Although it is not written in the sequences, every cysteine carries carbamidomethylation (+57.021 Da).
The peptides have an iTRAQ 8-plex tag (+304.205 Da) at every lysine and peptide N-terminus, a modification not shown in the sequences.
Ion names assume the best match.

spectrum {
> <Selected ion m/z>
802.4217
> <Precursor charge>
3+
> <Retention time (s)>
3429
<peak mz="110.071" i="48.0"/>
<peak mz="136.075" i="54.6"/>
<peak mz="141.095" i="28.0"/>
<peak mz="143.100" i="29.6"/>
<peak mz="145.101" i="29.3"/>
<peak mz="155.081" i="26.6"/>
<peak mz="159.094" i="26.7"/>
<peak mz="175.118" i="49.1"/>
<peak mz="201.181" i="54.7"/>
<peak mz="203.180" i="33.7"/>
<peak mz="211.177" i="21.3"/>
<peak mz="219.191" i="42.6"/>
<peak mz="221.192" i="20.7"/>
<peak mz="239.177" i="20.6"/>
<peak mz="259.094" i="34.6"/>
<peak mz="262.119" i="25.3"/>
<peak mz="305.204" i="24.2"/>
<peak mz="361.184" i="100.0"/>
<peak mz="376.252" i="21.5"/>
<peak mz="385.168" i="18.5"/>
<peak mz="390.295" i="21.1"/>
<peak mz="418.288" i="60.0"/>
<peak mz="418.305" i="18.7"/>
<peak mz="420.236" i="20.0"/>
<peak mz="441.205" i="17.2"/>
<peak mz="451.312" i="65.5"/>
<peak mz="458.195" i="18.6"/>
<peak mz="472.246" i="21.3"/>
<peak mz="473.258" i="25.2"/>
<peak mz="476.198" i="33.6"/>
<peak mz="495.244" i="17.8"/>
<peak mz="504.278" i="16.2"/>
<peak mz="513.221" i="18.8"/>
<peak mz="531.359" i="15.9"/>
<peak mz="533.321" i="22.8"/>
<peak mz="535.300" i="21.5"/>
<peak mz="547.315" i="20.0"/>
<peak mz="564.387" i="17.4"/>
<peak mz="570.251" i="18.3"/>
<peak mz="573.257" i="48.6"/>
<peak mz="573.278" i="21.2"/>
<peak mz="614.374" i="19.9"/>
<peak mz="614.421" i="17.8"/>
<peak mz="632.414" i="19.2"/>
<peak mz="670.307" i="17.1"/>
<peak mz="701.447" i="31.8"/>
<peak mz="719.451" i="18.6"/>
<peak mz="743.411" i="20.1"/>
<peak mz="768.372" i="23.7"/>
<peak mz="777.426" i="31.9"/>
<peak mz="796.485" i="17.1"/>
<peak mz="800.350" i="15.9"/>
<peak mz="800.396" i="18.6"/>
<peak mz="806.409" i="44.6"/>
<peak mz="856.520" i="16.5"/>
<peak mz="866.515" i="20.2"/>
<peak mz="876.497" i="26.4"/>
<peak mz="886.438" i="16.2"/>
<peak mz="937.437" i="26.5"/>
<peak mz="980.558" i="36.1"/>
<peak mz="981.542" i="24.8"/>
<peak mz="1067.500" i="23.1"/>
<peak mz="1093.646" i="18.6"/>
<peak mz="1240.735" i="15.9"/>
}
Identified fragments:
175.118: y_1
361.184: y_3
476.198: y_4
573.257: y_5
800.396: y_7
937.437: y_8
418.288: b_1
632.414: b_3
719.451: b_4
866.515: b_5
980.558: b_6
1093.646: b_7
1240.735: b_8
458.195: y_4-H2O
614.421: b_3-H2O
701.447: b_4-H2O
390.295: a_1
110.071: H immonium
Possible peptides:
* LLTSFNIFVEHLNPN(deam)GER [98%]
Modifications: deamidation on N15; Mass error: -10.8 ppm; Share of listed intensity explained: 34%; From protein: O-methyltransferase domain-containing protein (Ahy_A10g048463, A0A445B5B1); Organism: Arachis hypogaea

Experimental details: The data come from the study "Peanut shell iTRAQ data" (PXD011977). The origin of the sample is Arachis hypogaea. Sample conditions: run type: fraction series; material: shell; extract: high-pH reversed-phase peptide fraction; itraq channels: mixed treatment conditions. Proteolytic enzyme: trypsin. The peptides were measured on TripleTOF 5600.